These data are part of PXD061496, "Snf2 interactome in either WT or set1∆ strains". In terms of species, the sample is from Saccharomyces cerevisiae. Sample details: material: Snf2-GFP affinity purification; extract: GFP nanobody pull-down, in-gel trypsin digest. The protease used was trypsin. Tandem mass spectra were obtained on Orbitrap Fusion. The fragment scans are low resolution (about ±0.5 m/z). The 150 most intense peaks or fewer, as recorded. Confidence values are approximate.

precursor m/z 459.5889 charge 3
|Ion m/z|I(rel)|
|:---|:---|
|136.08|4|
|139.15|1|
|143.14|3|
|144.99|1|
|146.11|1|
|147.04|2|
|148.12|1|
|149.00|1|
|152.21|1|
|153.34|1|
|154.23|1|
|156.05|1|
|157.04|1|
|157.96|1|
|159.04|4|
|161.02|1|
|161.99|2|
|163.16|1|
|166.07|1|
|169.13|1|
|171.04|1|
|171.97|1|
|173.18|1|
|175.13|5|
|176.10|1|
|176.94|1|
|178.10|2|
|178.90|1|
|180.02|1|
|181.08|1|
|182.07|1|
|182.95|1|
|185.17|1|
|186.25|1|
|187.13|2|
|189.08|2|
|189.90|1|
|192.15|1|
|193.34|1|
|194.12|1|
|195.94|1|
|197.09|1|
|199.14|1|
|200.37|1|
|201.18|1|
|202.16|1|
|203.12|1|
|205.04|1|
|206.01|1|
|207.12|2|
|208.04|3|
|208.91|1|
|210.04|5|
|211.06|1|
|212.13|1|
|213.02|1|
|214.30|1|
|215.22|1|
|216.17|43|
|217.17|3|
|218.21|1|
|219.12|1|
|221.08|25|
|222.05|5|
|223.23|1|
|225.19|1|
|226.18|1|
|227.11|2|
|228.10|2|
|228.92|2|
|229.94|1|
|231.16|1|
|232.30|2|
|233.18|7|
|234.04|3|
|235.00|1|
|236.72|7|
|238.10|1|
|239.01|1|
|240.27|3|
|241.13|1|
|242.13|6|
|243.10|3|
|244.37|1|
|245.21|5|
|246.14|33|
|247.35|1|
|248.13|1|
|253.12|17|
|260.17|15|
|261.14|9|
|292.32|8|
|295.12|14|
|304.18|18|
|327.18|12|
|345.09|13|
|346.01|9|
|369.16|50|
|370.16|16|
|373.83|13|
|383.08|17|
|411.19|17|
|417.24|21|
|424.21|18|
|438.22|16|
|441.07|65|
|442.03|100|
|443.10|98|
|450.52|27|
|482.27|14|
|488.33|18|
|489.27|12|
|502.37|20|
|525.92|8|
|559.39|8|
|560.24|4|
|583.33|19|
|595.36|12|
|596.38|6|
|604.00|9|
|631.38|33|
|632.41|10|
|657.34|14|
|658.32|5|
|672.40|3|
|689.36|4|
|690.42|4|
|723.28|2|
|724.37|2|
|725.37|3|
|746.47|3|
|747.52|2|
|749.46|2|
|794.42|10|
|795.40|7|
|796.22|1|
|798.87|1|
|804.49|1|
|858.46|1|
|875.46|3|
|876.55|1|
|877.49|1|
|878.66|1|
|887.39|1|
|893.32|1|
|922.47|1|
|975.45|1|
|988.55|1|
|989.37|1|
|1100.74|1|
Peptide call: [Carbamidomethyl]-LRQQYEIELK (0.80)
Neutral mass: 1375.745 Da
Peaks accounted for: 136.08 is imm. Y, 143.14 is a1, 228.10 is b3(2+), 242.13 is y2-18, 260.17 is y2, 292.32 is b4(2+), 327.18 is b2, 373.83 is b5(2+), 438.22 is b6(2+) or b3-17, 502.37 is y4, 525.92 is y8(2+), 559.39 is b8(2+), 583.33 is b4, 604.00 is y9(2+), 631.38 is y5, 632.41 is y5+i, 746.47 is b5, 794.42 is y6, 875.46 is b6, 876.55 is b6+i